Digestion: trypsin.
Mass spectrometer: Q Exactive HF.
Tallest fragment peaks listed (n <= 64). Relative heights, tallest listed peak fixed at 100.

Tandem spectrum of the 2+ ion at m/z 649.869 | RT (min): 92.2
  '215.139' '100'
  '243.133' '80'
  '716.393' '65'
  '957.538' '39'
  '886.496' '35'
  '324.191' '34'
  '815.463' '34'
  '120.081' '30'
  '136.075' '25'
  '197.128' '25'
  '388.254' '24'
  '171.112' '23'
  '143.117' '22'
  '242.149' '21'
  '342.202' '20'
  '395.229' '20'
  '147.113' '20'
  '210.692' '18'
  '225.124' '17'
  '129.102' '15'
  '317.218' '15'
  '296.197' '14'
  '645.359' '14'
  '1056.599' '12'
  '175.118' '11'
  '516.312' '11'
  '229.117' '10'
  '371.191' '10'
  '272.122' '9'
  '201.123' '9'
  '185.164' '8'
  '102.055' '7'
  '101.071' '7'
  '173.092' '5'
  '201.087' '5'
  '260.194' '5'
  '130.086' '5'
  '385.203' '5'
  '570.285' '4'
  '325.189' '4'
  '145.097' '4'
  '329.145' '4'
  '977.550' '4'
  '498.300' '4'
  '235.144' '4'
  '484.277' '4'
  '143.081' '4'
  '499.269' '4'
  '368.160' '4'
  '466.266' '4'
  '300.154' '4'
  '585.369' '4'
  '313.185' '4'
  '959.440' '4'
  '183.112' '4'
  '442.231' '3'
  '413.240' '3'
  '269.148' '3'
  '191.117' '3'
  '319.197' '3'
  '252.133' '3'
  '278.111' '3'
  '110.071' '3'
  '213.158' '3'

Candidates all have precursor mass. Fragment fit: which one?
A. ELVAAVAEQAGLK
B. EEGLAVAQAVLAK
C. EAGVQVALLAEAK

Answer: A
Matching b and y ions: 15 for A, 1 for B and 2 for C.

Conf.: very strong
Annotated peaks: {"imm(Q)": 101.071, "a1": 102.055, "y1-18": 129.102, "y1-17": 130.086, "internal-AA": 143.081, "internal-VA-28": 143.117, "y1": 147.113, "internal-VA": 171.112, "internal-AE-28": 173.092, "internal-LV-28": 185.164, "internal-AE": 201.087, "internal-LV": 213.158, "a2": 215.139, "b2-18": 225.124, "internal-VAA": 242.149, "b2": 243.133, "y2": 260.194, "internal-VAE": 300.154, "internal-AAVA": 313.185, "y3": 317.218, "b3-18": 324.191, "internal-AEQ": 329.145, "b3": 342.202, "internal-AVAE": 371.191, "y4": 388.254, "b4-18": 395.229, "b4": 413.240, "b5-18": 466.266, "b5": 484.277, "y5": 516.312, "y6": 645.359, "y7": 716.393, "y8": 815.463, "y9": 886.496, "y10": 957.538, "y11": 1056.599}